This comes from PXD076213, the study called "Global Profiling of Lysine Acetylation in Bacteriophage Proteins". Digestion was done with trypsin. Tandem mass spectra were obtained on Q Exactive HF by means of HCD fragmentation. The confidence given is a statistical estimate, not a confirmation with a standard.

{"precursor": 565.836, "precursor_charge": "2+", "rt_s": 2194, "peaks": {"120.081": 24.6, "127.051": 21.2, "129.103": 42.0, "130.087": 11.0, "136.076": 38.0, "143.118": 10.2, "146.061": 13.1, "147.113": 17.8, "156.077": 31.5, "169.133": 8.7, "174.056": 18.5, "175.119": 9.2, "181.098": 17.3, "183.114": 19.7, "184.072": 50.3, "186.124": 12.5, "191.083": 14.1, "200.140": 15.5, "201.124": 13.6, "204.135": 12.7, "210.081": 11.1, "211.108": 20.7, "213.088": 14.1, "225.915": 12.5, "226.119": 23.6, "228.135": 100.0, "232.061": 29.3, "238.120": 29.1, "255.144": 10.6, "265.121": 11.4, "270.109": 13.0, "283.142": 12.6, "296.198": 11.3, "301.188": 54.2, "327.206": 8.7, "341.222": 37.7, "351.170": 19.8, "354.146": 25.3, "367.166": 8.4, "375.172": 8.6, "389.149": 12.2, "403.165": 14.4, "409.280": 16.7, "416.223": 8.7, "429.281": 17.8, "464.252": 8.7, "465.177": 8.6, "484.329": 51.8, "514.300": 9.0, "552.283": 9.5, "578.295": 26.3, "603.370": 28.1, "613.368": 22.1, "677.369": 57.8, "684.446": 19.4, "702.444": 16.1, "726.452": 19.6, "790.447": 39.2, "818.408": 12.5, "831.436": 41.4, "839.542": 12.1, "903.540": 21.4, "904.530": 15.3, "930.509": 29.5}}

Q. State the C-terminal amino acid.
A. K, lysine.

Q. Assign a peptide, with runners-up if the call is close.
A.
#1 LNLLVNIM[Oxidation]GK [almost certain, 99%]

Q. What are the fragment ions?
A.
129.103 → y1-H2O+
130.087 → y1-NH3+
147.113 → y1+
186.124 → y2-H2O+
200.140 → a2+
204.135 → y2+
211.108 → b2-NH3+
228.135 → b2+
327.206 → int. LVN
341.222 → b3+
351.170 → y3+
375.172 → int. NIM[Oxidation]
464.252 → y4+
514.300 → y5-CH4SO+
578.295 → y5+
613.368 → y6-CH4SO+
677.369 → y6+
726.452 → y7-CH4SO+
790.447 → y7+
839.542 → y8-CH4SO+
903.540 → y8+

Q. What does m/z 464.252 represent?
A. At m/z 464.252: y4+, corresponding to the last 4 residues (IMGK), charge 1+.

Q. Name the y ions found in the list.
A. y1, y2, y3, y4, y5, y6, y7 and y8.

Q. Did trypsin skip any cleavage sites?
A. Count: 0.